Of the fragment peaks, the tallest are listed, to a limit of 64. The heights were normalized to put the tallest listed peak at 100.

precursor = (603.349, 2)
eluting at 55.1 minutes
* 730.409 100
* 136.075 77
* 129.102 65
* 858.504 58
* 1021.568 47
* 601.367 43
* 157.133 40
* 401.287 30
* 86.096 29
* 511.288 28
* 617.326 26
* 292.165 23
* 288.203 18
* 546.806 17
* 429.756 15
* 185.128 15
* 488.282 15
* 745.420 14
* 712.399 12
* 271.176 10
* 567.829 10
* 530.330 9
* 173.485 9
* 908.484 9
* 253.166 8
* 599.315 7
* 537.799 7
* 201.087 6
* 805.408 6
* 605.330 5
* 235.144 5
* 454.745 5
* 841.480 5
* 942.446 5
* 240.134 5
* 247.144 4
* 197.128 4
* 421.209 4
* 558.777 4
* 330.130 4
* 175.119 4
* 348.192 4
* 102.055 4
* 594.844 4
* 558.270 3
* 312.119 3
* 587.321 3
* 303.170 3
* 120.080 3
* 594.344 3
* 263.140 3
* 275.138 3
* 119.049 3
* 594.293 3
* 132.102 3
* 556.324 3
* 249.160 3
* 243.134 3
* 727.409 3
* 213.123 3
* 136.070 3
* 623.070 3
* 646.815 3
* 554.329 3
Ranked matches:
1. ALYKEAELRL - 99%
Chemical formula: C55H92N14O16 | Calculated monoisotopic mass: 1204.6816 Da | Matched intensity: 72% | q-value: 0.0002 | Protein: RNA-binding protein MEX3A (MEX3A, A1L020) | Observed mass: 1204.683 Da | Order not fixed by the main ion series: none
What each peak is:
m/z 86.096: imm. L/I
m/z 102.055: imm. E
m/z 132.102: y1
m/z 136.075: imm. Y
m/z 157.133: a2
m/z 185.128: b2
m/z 201.087: int. EA
m/z 243.134: int. EL
m/z 271.176: y2-NH3
m/z 288.203: y2
m/z 292.165: int. YK
m/z 303.170: b5²⁺
m/z 312.119: int. EAE-H2O
m/z 330.130: int. EAE
m/z 348.192: b3
m/z 401.287: y3
m/z 421.209: int. YKE
m/z 429.756: y7²⁺
m/z 511.288: y8²⁺
m/z 530.330: y4
m/z 537.799: b9²⁺
m/z 567.829: y9²⁺
m/z 587.321: b5-H2O
m/z 594.344: precursor-H2O²⁺
m/z 594.844: precursor-H2O²⁺ iso1
m/z 601.367: y5
m/z 605.330: b5
m/z 712.399: y6-H2O
m/z 730.409: y6
m/z 805.408: b7
m/z 841.480: y7-NH3
m/z 858.504: y7
m/z 1021.568: y8

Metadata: Derived from Homo sapiens. The sample: run type: fraction series; strain: SK-N-MC expressing HLA-A*02:01; material: cells; health: Ewing sarcoma; treatment: interferon gamma; dose: 100 IU/mL; time: 24 h; extract: HLA class I peptides (bb7.2 immunoprecipitation); fraction: 2. The peptides went into the measurement without being digested by a protease. Acquisition: HCD on Orbitrap Fusion.